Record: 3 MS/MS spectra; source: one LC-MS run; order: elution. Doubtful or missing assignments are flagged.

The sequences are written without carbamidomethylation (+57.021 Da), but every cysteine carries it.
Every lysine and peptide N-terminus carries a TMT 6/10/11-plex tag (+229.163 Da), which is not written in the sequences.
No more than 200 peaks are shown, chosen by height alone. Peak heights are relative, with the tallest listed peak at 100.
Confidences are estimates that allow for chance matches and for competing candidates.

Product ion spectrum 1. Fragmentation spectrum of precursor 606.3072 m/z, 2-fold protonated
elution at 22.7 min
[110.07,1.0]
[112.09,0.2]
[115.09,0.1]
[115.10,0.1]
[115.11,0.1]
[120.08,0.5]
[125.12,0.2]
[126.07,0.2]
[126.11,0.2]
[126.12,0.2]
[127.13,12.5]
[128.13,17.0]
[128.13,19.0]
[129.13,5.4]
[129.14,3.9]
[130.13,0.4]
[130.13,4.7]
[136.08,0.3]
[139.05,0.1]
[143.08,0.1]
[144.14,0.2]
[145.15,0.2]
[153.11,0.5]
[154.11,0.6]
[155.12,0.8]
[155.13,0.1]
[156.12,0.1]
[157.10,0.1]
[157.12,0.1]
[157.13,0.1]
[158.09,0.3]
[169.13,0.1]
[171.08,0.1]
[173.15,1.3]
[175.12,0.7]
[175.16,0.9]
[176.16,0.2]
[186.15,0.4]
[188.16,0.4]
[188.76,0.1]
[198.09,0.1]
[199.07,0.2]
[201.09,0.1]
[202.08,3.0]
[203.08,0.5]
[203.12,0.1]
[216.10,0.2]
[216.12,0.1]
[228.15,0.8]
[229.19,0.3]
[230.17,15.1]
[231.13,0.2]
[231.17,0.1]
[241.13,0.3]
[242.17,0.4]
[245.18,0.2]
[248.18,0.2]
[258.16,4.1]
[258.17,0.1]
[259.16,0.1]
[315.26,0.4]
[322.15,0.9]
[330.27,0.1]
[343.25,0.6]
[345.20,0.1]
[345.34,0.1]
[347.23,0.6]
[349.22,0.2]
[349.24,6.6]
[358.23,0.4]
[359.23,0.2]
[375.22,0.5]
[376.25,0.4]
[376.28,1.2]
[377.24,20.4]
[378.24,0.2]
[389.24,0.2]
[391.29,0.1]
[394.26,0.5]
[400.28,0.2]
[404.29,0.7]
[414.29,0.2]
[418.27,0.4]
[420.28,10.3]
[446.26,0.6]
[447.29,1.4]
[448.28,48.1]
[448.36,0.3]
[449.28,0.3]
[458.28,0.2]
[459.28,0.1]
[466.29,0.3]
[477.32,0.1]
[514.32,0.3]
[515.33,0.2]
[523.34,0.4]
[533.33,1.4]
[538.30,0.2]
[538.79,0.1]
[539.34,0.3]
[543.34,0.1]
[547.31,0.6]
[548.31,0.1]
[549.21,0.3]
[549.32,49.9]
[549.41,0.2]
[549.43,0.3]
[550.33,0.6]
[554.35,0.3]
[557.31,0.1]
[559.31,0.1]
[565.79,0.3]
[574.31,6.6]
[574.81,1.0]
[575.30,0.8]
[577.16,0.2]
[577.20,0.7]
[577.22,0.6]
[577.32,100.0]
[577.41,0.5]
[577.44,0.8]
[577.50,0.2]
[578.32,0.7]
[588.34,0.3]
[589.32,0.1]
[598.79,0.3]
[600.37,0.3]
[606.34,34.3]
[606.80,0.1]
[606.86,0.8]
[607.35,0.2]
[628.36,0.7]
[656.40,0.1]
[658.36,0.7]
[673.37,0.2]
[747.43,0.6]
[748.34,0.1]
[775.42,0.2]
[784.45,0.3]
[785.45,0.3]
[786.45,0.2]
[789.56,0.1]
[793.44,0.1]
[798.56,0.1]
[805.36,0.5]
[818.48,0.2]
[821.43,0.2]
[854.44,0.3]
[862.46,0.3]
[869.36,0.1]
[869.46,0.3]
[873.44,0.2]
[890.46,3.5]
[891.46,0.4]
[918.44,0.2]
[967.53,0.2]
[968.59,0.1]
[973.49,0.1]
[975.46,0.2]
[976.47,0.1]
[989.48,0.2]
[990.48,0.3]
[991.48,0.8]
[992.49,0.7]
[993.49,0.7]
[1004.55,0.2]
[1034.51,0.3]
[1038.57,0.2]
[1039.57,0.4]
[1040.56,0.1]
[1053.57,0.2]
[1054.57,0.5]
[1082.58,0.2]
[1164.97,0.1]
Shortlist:
1. LGNNFDM[+15.9949]R (60%)
Peak annotations: {"112.09": "imm. R-NH3", "120.08": "imm. F", "126.12": "reporter", "127.13": "reporter", "128.13": "reporter", "128.13": "reporter", "129.13": "reporter", "129.14": "reporter", "130.13": "reporter", "158.09": "y1-NH3", "175.12": "y1", "230.17": "cleaved tag", "231.17": "cleaved tag 13C", "258.16": "y2-CH4SO", "259.16": "y2-CH4SO 13C", "315.26": "a1", "322.15": "y2", "343.25": "b1", "400.28": "b2", "514.32": "b3", "574.31": "prec-CH4SO^2", "574.81": "prec-CH4SO^2 13C", "600.37": "a4", "628.36": "b4", "747.43": "a5", "748.34": "y6-CH4SO", "775.42": "b5", "805.36": "y7-CH4SO", "862.46": "a6", "869.36": "y7", "873.44": "b6-NH3", "890.46": "b6", "891.46": "b6 13C", "973.49": "b7-CH4SO"}

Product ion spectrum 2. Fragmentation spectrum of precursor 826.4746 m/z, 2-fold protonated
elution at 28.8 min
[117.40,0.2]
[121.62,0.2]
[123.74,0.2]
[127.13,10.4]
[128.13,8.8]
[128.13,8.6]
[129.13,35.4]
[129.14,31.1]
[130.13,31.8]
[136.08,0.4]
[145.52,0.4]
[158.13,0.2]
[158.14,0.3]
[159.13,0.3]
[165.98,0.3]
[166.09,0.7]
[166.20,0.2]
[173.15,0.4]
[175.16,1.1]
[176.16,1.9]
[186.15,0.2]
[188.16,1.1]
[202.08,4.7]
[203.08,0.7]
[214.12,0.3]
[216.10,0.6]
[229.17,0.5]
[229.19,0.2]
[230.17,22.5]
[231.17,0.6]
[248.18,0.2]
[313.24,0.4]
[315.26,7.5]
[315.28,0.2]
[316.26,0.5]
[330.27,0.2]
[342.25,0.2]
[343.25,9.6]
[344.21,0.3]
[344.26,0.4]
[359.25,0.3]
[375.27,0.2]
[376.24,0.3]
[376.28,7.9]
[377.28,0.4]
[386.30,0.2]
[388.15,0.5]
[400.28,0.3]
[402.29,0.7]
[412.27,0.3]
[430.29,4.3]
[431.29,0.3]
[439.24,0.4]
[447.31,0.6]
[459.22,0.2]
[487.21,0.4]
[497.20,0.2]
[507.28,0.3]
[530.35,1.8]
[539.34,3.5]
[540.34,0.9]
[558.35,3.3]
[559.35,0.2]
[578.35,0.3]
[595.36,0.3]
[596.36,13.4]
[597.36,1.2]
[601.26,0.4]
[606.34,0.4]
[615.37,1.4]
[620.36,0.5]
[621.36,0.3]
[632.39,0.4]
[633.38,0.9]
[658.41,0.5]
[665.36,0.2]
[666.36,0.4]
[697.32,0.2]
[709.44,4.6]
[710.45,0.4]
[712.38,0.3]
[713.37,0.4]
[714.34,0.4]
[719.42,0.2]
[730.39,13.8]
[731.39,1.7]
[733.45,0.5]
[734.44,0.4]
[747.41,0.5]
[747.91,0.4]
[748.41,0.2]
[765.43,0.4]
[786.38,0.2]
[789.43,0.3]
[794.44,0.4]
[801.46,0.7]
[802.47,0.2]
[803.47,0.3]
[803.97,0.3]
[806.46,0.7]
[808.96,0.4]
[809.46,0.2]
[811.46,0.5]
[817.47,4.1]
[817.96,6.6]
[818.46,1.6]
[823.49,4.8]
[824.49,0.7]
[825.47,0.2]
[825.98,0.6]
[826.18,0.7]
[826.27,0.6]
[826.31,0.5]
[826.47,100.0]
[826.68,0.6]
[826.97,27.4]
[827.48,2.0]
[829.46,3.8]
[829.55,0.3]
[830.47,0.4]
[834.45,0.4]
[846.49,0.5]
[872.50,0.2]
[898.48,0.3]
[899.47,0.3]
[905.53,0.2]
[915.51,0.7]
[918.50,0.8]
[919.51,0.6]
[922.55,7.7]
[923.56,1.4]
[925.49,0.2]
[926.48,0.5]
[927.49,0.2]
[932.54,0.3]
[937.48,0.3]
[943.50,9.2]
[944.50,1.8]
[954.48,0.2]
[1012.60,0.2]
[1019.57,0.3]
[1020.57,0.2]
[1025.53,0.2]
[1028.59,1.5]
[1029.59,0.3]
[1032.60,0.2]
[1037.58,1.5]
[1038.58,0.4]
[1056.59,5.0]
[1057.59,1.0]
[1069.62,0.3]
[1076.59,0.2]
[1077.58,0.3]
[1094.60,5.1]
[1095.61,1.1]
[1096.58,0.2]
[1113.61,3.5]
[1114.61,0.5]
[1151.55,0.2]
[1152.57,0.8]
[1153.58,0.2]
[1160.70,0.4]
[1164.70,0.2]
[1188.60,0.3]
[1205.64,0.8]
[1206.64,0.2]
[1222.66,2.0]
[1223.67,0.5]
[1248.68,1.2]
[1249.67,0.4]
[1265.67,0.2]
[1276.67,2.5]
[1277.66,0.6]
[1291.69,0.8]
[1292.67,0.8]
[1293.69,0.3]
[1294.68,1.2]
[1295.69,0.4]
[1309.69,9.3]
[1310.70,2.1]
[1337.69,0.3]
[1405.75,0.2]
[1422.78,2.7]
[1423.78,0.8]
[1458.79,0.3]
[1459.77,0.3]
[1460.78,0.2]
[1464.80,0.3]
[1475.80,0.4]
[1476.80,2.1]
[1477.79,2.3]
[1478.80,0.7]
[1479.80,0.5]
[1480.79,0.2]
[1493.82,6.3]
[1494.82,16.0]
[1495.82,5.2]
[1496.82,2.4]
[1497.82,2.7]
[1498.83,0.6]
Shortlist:
1. ISQGDVNIGYK (99%)
Mods: only the fixed ones
Peak annotations: {"127.13": "reporter", "128.13": "reporter", "128.13": "reporter", "129.13": "reporter", "129.14": "reporter", "130.13": "reporter", "136.08": "imm. Y", "214.12": "internal VN", "216.10": "internal SQ", "230.17": "cleaved tag", "231.17": "cleaved tag 13C", "315.26": "a1", "316.26": "a1 13C", "343.25": "b1", "344.26": "b1 13C", "359.25": "y1-NH3", "376.28": "y1", "377.28": "y1 13C", "388.15": "internal SQGD", "402.29": "a2", "412.27": "b2-H2O", "430.29": "b2", "431.29": "b2 13C", "530.35": "a3", "539.34": "y2", "540.34": "y2 13C", "558.35": "b3", "559.35": "b3 13C", "578.35": "y3-H2O", "596.36": "y3", "597.36": "y3 13C", "615.37": "b4", "709.44": "y4", "710.45": "y4 13C", "712.38": "b5-H2O", "713.37": "b5-NH3", "730.39": "b5", "731.39": "b5 13C", "801.46": "a6", "802.47": "a6 13C", "806.46": "y5-NH3", "817.47": "prec-H2O^2", "817.96": "prec-NH3^2", "818.46": "prec-NH3^2 13C", "823.49": "y5", "824.49": "y5 13C", "826.47": "prec^2", "826.97": "prec^2 13C", "827.48": "prec^2 13C2", "829.46": "b6", "830.47": "b6 13C", "905.53": "y6-NH3", "915.51": "a7", "922.55": "y6", "923.56": "y6 13C", "925.49": "b7-H2O", "926.48": "b7-NH3", "943.50": "b7", "944.50": "b7 13C", "1019.57": "y7-H2O", "1020.57": "y7-H2O 13C", "1028.59": "a8", "1029.59": "a8 13C", "1037.58": "y7", "1038.58": "y7 13C", "1056.59": "b8", "1057.59": "b8 13C", "1076.59": "y8-H2O", "1077.58": "y8-NH3", "1094.60": "y8", "1095.61": "y8 13C", "1096.58": "b9-NH3", "1113.61": "b9", "1114.61": "b9 13C", "1205.64": "y9-NH3", "1206.64": "y9-NH3 13C", "1222.66": "y9", "1223.67": "y9 13C", "1248.68": "a10", "1249.67": "a10 13C", "1276.67": "b10", "1291.69": "y10-H2O", "1292.67": "y10-NH3", "1309.69": "y10", "1310.70": "y10 13C"}

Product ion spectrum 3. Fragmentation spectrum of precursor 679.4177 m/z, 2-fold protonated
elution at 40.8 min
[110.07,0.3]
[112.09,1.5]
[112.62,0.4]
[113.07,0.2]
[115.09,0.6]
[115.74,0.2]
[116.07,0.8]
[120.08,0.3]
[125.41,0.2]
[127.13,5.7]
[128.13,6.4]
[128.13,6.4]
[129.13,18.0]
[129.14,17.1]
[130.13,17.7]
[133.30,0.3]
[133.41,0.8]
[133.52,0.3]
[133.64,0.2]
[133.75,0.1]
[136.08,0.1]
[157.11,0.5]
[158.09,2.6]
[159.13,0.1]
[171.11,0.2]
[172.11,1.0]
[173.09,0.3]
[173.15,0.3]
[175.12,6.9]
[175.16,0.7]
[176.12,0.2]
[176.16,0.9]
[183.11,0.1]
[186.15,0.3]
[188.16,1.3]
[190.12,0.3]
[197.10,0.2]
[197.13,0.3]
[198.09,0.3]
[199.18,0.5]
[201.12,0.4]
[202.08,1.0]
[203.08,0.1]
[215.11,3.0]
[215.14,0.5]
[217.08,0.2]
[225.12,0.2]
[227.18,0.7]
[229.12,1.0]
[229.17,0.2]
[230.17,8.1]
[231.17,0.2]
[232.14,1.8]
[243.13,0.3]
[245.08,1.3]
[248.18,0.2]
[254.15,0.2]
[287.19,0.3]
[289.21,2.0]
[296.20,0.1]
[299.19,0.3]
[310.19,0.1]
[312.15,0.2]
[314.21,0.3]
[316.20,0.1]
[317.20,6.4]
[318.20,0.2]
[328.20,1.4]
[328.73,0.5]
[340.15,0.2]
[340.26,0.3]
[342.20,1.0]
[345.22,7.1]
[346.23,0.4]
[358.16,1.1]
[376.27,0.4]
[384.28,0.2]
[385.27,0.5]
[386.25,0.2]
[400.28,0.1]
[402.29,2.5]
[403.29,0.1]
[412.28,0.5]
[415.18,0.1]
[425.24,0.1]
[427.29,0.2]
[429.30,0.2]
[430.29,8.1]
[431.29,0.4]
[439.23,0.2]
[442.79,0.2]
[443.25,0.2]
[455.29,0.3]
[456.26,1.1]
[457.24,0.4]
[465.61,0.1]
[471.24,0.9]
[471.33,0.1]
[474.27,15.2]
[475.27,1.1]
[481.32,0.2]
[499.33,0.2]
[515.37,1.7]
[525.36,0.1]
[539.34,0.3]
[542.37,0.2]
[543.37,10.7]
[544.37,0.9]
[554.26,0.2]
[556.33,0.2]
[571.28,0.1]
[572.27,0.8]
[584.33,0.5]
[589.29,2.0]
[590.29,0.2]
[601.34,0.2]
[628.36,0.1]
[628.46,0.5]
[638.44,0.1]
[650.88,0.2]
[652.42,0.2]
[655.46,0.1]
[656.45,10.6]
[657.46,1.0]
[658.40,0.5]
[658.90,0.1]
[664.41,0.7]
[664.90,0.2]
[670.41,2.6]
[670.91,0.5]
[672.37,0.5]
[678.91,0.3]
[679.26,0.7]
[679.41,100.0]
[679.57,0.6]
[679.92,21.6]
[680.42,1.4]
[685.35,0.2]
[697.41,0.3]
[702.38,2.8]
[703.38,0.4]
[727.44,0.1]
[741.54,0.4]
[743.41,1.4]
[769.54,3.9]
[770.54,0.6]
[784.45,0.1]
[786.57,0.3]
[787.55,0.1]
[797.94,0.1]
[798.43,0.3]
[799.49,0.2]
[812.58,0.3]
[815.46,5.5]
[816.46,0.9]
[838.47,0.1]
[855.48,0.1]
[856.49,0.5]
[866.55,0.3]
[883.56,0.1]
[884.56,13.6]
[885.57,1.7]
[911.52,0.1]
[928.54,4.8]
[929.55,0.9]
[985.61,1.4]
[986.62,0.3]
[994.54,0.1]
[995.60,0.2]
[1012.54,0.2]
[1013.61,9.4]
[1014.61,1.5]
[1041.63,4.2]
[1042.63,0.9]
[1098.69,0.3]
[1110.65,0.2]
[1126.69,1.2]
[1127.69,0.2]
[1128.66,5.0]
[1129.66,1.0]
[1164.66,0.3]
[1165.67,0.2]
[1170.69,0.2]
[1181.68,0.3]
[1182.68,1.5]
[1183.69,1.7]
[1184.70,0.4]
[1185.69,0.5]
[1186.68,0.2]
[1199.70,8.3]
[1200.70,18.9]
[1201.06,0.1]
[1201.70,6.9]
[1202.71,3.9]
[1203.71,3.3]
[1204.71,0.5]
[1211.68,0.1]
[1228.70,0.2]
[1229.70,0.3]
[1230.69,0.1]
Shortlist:
1. SLILLDEIGR (99%)
Mods: only the fixed ones
Peak annotations: {"112.09": "imm. R-NH3", "127.13": "reporter", "128.13": "reporter", "128.13": "reporter", "129.13": "reporter", "129.14": "reporter", "130.13": "reporter", "157.11": "y1-H2O", "158.09": "y1-NH3", "171.11": "internal IG", "175.12": "y1", "176.12": "y1 13C", "199.18": "internal LI-CO", "201.12": "internal LD-CO", "215.11": "y2-NH3", "215.14": "internal EI-CO", "217.08": "internal DE-CO", "225.12": "internal EI-H2O", "227.18": "internal LI", "229.12": "internal LD", "230.17": "cleaved tag", "231.17": "cleaved tag 13C", "232.14": "y2", "243.13": "internal EI", "245.08": "internal DE", "289.21": "a1", "317.20": "b1", "318.20": "b1 13C", "328.20": "y3-NH3", "340.15": "internal LDE-H2O", "340.26": "internal LIL", "342.20": "internal LLD", "345.22": "y3", "346.23": "y3 13C", "358.16": "internal LDE", "402.29": "a2", "403.29": "a2 13C", "412.28": "b2-H2O", "415.18": "internal DEIG", "430.29": "b2", "431.29": "b2 13C", "455.29": "internal ILLD", "456.26": "y4-H2O", "457.24": "y4-NH3", "471.24": "internal LLDE", "474.27": "y4", "475.27": "y4 13C", "515.37": "a3", "525.36": "b3-H2O", "543.37": "b3", "544.37": "b3 13C", "571.28": "y5-H2O", "572.27": "y5-NH3", "589.29": "y5", "590.29": "y5 13C", "628.46": "a4", "638.44": "b4-H2O", "656.45": "b4", "657.46": "b4 13C", "670.41": "prec-H2O^2", "670.91": "prec-H2O^2 13C", "679.41": "prec^2", "679.92": "prec^2 13C", "680.42": "prec^2 13C2", "685.35": "y6-NH3", "702.38": "y6", "703.38": "y6 13C", "741.54": "a5", "769.54": "b5", "770.54": "b5 13C", "798.43": "y7-NH3", "815.46": "y7", "816.46": "y7 13C", "866.55": "b6-H2O", "884.56": "b6", "885.57": "b6 13C", "911.52": "y8-NH3", "928.54": "y8", "929.55": "y8 13C", "985.61": "a7", "986.62": "a7 13C", "995.60": "b7-H2O", "1013.61": "b7", "1014.61": "b7 13C", "1041.63": "y9", "1042.63": "y9 13C", "1098.69": "a8", "1126.69": "b8", "1127.69": "b8 13C"}

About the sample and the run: The sample was sourced from Chryseobacterium sp. P567. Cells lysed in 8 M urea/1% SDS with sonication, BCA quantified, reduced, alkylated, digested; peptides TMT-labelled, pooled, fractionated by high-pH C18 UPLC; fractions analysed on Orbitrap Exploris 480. The sample: strain: WX1; material: cells; time: 24 h; medium: doxycycline degradation medium. Protein cleavage by trypsin. Fragmentation by HCD; spectra measured on Orbitrap Exploris 480.